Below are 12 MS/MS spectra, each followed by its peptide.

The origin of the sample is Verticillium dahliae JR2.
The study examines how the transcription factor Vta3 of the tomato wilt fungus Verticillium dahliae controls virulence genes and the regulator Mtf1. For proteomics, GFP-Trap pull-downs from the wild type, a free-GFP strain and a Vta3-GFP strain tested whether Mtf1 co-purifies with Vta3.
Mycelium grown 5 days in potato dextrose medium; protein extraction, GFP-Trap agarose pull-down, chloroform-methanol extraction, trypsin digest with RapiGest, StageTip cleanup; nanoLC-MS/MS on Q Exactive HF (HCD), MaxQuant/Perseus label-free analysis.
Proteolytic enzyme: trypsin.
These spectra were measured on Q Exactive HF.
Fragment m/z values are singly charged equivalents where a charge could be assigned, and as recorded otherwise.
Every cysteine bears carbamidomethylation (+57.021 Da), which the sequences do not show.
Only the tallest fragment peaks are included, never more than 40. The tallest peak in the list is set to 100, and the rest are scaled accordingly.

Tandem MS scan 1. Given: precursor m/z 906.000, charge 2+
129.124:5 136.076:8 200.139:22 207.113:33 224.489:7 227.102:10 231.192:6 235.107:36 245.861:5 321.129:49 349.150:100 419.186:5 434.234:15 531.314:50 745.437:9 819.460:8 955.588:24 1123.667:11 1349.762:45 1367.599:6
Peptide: AYNIPEPAPITIPLSSK
Est. probability: 0.90
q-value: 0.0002; Neutral mass: 1809.985 Da; Order not fixed by the main ion series: A1-Y2, P5-E6, P7-A8, P9-I10, T11-I12, P13-K17
Assigned peaks: b3+ = 349.150, y5+ = 531.314, y13+ = 1349.762, b2+ = 235.107, a2+ = 207.113, y9+ = 955.588, y11+ = 1123.667, internal-PE = 227.102, y7+ = 745.437, immonium Y = 136.076

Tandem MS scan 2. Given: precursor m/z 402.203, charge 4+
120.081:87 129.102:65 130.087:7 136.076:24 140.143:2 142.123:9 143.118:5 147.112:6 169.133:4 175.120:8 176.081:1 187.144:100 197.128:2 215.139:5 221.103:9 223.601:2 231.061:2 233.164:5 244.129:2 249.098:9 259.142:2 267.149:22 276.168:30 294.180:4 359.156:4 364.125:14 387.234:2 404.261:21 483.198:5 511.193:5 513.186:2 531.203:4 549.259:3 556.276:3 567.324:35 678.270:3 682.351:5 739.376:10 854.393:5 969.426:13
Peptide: KKYFDGEDMFVVK
Est. probability: 0.90
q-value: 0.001; Neutral mass: 1604.783 Da; Order not fixed by the main ion series: Y3-F4, E7-V12
Assigned peaks: immonium F = 120.081, b2++ = 129.102, b4+ = 567.324, immonium Y = 136.076, b6+ = 739.376, y1-NH3+ = 130.087, y1+ = 147.112, b5+ = 682.351

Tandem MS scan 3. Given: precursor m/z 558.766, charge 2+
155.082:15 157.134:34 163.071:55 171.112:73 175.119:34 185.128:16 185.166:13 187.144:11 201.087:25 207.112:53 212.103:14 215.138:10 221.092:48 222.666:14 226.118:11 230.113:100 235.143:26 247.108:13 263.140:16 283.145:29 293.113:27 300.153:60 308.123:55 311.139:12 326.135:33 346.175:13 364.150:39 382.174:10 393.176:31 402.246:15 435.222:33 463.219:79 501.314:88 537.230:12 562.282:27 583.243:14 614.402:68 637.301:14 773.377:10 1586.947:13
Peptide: VAEYVTQYGS
Est. probability: 0.99
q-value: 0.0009; Neutral mass: 1115.517 Da; Order not fixed by the main ion series: V1-A2, T6-Q7, G9-S10
Assigned peaks: b4+ = 463.219, b2+ = 171.112, b3+ = 300.153, y3-H2O+ = 308.123, y2+ = 163.071, internal-AEY = 364.150, a4+ = 435.222, y3+ = 326.135, internal-TQY = 393.176, b5+ = 562.282, y5-H2O+ = 537.230, b7-H2O+ = 773.377

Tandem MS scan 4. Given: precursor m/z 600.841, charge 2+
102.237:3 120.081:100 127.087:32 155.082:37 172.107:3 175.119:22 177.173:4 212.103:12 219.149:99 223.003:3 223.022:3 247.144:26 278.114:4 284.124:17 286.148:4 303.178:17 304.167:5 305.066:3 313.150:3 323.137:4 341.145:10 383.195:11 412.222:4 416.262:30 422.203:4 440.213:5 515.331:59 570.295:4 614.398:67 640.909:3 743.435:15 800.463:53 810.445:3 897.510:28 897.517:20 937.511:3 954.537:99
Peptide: VFGPGEVVIQR
Est. probability: 0.99
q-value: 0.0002; From protein: Cupin type-2 domain-containing protein (BJF96_g7745, A0A2J8BW10); Protein positions: 129-139; Protein's organism: Verticillium dahliae; Neutral mass: 1199.667 Da; Order not fixed by the main ion series: V1-F2
Assigned peaks: immonium F = 120.081, y9+ = 954.537, a2+ = 219.149, y5+ = 614.398, y4+ = 515.331, y7+ = 800.463, internal-GP = 155.082, internal-GP-CO = 127.087, y3+ = 416.262, b2+ = 247.144, y1+ = 175.119, y8+ = 897.517, y2+ = 303.178, internal-PGE = 284.124, y6+ = 743.435, internal-GPG = 212.103, internal-PGEV = 383.195, internal-GPGE = 341.145, b3+ = 304.167, y2-NH3+ = 286.148, y9-NH3+ = 937.511

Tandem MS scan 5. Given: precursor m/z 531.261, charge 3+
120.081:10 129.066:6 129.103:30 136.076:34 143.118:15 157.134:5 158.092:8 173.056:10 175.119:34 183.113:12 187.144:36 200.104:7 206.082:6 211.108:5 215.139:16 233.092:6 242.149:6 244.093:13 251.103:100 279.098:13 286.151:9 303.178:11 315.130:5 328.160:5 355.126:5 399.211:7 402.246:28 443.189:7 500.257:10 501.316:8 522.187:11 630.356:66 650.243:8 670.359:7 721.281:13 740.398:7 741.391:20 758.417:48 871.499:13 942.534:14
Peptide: DYDGAQALQVEVQR
Est. probability: 0.98
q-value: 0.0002; Neutral mass: 1590.761 Da; Order not fixed by the main ion series: D1-Y2, D3-A5, V10-E11
Assigned peaks: a2+ = 251.103, y5+ = 630.356, y6+ = 758.417, immonium Y = 136.076, y1+ = 175.119, y3+ = 402.246, y6-NH3+ = 741.391, y8+ = 942.534, internal-DGA = 244.093, y7+ = 871.499, b2+ = 279.098, b7+ = 721.281, b5+ = 522.187, y2+ = 303.178, internal-DG = 173.056, y2-NH3+ = 286.151, b6+ = 650.243, y1-NH3+ = 158.092, internal-AQ = 200.104, y6-H2O+ = 740.398, internal-LQ = 242.149, internal-GA = 129.066, internal-GAQA = 328.160

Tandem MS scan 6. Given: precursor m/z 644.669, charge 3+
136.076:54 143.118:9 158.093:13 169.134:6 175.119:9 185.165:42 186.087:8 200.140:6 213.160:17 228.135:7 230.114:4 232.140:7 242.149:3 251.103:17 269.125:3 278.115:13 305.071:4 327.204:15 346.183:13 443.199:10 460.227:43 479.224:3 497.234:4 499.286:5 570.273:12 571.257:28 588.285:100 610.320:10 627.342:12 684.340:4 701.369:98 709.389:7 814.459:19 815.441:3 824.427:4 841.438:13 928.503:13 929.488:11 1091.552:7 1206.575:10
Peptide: LVNATGAVDYNLLQNNGR
Est. probability: 0.99
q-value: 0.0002; From protein: Adenosine 5'-monophosphoramidase HNT1 (BJF96_g9035, A0A2J8F976); Protein positions: 71-88; Protein's organism: Verticillium dahliae; Neutral mass: 1930.985 Da; Order not fixed by the main ion series: L1-V2, A4-T5, G6-A7
Assigned peaks: y5+ = 588.285, y6+ = 701.369, immonium Y = 136.076, y4+ = 460.227, a2+ = 185.165, y5-NH3+ = 571.257, y7+ = 814.459, b2+ = 213.160, b3+ = 327.204, internal-YN = 278.115, y3+ = 346.183, y1-NH3+ = 158.093, y8+ = 928.503, b9+ = 841.438, b7+ = 627.342, y4-NH3+ = 443.199, b7-NH3+ = 610.320, y10+ = 1206.575, y1+ = 175.119, internal-NA = 186.087, y2+ = 232.140, internal-NL = 228.135, b8-NH3+ = 709.389, y9+ = 1091.552, internal-NL-CO = 200.140, b5+ = 499.286, y6-NH3+ = 684.340, internal-ATG = 230.114, b9-NH3+ = 824.427, internal-LQ = 242.149

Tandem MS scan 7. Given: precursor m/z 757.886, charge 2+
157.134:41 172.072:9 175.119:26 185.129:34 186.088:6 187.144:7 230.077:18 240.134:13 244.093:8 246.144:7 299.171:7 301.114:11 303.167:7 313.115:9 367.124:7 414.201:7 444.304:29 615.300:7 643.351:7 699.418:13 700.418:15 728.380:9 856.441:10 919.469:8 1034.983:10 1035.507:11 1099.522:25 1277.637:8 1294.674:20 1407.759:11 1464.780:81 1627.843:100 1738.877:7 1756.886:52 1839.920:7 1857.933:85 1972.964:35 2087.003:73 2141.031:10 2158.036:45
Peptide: KDLEELQNEIGNI
Est. probability: 0.90
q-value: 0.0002; From protein: Tropomyosin (BJF96_g1428, A0A2J8D5W4); Protein positions: 149-161; Protein's organism: Verticillium dahliae; Neutral mass: 1513.757 Da; Order not fixed by the main ion series: K1-E5, N8-E9, N12-I13
Assigned peaks: b9+ = 1099.522, b7+ = 856.441, b6+ = 728.380, y3+ = 303.167, y2+ = 246.144, b5+ = 615.300

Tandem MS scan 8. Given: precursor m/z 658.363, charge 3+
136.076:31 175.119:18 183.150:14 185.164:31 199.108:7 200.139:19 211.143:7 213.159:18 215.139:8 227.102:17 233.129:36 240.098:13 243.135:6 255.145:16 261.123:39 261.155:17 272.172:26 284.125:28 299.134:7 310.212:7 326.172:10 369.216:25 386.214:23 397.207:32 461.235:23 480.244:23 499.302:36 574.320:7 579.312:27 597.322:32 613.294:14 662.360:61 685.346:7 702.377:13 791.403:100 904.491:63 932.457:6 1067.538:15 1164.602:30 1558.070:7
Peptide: VLPEGITVPYIEYLNPR
Est. probability: 0.95
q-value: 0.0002; Neutral mass: 1972.067 Da; Order not fixed by the main ion series: V1-L2, E4-V8, P9-Y10
Assigned peaks: y6+ = 791.403, y7+ = 904.491, y5+ = 662.360, internal-PY = 261.123, internal-PY-CO = 233.129, y4+ = 499.302, internal-PEGITV = 597.322, internal-LPEG = 397.207, immonium Y = 136.076, a2+ = 185.164, y9+ = 1164.602, internal-PEG = 284.125, y2+ = 272.172, internal-TVPY = 461.235, y3+ = 386.214, y1+ = 175.119, b2+ = 213.159, internal-PE = 227.102, y2-NH3+ = 255.145, internal-LP-CO = 183.150, internal-IT = 215.139, internal-PE-CO = 199.108, b3+ = 310.212, internal-LP = 211.143, internal-IE = 243.135

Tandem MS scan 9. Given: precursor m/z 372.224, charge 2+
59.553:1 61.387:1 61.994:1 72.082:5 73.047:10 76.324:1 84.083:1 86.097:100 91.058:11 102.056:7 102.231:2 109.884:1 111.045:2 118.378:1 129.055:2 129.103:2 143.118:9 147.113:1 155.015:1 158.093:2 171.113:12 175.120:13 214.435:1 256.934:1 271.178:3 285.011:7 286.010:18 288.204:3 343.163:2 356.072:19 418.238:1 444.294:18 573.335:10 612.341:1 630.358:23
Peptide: LGEGVIR
Est. probability: 0.99
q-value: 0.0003; From protein: Cupin type-1 domain-containing protein (BJF96_g6168, A0A2J8DTG0); Protein positions: 146-152; Protein's organism: Verticillium dahliae; Neutral mass: 742.433 Da; Order not fixed by the main ion series: G4-V5
Assigned peaks: immonium L/I = 86.097, y6+ = 630.358, y4+ = 444.294, y1+ = 175.120, b2+ = 171.113, y5+ = 573.335, a2+ = 143.118, immonium E = 102.056, immonium V = 72.082, y2-NH3+ = 271.178, y2+ = 288.204, internal-GEGV = 343.163, y1-NH3+ = 158.093, y6-H2O+ = 612.341

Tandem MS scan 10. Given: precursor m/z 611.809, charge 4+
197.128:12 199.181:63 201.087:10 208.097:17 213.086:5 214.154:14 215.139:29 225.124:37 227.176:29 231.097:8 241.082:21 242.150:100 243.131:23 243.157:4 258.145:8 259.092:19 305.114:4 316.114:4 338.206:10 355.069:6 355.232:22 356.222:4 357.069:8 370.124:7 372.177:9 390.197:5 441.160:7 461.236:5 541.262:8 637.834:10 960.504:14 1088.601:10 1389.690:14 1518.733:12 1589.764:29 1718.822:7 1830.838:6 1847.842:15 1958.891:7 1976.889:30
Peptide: LQLLEEEAEDADKTLREANEK
Est. probability: 0.99
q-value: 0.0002; From protein: Tropomyosin (BJF96_g1428, A0A2J8D5W4); Protein positions: 88-108; Protein's organism: Verticillium dahliae; Neutral mass: 2443.207 Da; Order not fixed by the main ion series: L1-Q2, A11-D12, T14-E17, N19-K21
Assigned peaks: b2+ = 242.150, internal-LL-CO = 199.181, b2-NH3+ = 225.124, y17+ = 1976.889, y14+ = 1589.764, internal-TL = 215.139, internal-LL = 227.176, internal-LE = 243.131, b3+ = 355.232, internal-EE-H2O = 241.082, internal-EE = 259.092, y16+ = 1847.842, y12+ = 1389.690, y8+ = 960.504, a2+ = 214.154, y13+ = 1518.733, internal-TL-H2O = 197.128, y11++ = 637.834, internal-EA = 201.087, y9+ = 1088.601, b3-NH3+ = 338.206, internal-LEE = 372.177, internal-EE-CO = 231.097, y2-H2O+ = 258.145, y15+ = 1718.822, y17-H2O+ = 1958.891, y16-NH3+ = 1830.838, y4+ = 461.236, y3+ = 390.197, internal-AED = 316.114

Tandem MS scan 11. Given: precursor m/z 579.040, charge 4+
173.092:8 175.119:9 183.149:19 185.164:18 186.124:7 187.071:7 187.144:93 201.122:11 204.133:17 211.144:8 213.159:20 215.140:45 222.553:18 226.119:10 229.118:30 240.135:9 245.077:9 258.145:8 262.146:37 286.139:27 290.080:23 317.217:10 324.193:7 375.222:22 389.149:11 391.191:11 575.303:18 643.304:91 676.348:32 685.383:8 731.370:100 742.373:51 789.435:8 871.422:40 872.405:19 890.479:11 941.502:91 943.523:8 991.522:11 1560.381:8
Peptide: KGAAEGEVEIVECPLPKDESR
Est. probability: 0.90
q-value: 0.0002; Neutral mass: 2312.131 Da; Order not fixed by the main ion series: K1-G2, A3-E7, I10-C13, P14-L15, P16-D18, E19-S20
Assigned peaks: y6+ = 731.370, b7+ = 643.304, y8+ = 941.502, b8+ = 742.373, b9+ = 871.422, internal-EV = 229.118, internal-GEV = 286.139, internal-EC = 290.080, internal-IV = 213.159, internal-PL-CO = 183.149, internal-IV-CO = 185.164, internal-EV-CO = 201.122, internal-VEC = 389.149, y3+ = 391.191, internal-DE = 245.077, b3-NH3+ = 240.135, y1+ = 175.119, internal-PL = 211.144, b2+ = 186.124, internal-EG = 187.071

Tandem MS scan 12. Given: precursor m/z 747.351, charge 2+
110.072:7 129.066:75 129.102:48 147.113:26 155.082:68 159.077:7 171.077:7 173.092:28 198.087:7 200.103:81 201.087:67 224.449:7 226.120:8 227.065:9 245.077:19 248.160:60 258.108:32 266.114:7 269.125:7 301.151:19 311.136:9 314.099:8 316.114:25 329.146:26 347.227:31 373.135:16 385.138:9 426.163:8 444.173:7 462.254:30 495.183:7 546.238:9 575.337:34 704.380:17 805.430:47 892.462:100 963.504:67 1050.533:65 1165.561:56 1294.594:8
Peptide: AGAEDSASTELDVTK
Est. probability: 0.99
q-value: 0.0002; From protein: Large ribosomal subunit protein uL3 (BJF96_g443, A0A2J8CI74); Protein positions: 289-303; Protein's organism: Verticillium dahliae; Neutral mass: 1492.687 Da; Order not fixed by the main ion series: A1-G2
Assigned peaks: y8+ = 892.462, b3+ = 200.103, b2+ = 129.066, y9+ = 963.504, internal-AE = 201.087, y10+ = 1050.533, y2+ = 248.160, y11+ = 1165.561, y1-H2O+ = 129.102, y7+ = 805.430, y5+ = 575.337, internal-GAE = 258.108, y3+ = 347.227, y4+ = 462.254, internal-AE-CO = 173.092, y1+ = 147.113, b4+ = 329.146, internal-AED = 316.114, a4+ = 301.151, internal-ED = 245.077, y6+ = 704.380, internal-GAED = 373.135, internal-ED-H2O = 227.065, b4-H2O+ = 311.136, y12+ = 1294.594, b5-H2O+ = 426.163, internal-SA = 159.077, b5+ = 444.173